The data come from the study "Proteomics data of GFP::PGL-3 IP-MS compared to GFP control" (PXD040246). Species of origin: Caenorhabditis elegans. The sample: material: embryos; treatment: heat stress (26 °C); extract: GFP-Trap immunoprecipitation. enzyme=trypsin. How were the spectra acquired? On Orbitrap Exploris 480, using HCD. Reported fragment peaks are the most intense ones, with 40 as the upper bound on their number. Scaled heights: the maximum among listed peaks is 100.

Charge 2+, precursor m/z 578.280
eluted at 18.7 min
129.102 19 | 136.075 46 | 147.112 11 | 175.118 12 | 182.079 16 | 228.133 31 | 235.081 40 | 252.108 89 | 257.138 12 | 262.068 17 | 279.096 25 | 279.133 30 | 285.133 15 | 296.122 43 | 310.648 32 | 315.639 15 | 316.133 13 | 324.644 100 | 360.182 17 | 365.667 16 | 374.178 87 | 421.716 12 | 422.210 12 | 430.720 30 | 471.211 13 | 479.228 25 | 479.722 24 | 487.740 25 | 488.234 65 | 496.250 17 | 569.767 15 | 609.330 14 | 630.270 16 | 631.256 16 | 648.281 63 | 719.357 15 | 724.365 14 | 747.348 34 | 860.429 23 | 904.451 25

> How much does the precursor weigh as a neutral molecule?
Applying (m/z − 1.00728) × 2 yields 1154.545 Da.

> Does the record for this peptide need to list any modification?
None to report.

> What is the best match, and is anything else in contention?
NHTGTHVLNY (confident, 99%)

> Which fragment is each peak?
y1 (182.08) | y2 (296.12) | y8 (904.45) | b2 (252.11) | b6 (648.28) | b6++ (324.64) | b7 (747.35) | b7++ (374.18) | b8 (860.43) | b8++ (430.72) | b9++ (487.74) | y2-NH3 (279.10) | b2-NH3 (235.08) | b6-H2O (630.27) | b6-NH3 (631.26) | b6-H2O++ (315.64) | b6-NH3++ (316.13) | b7-NH3++ (365.67) | b8-H2O++ (421.72) | b8-NH3++ (422.21) | b9-NH3++ (479.23) | a7 (719.36) | parent-NH3++ (569.77) | int. LN (228.13) | immonium Y (136.08)

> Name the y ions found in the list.
y1, y2 and y8.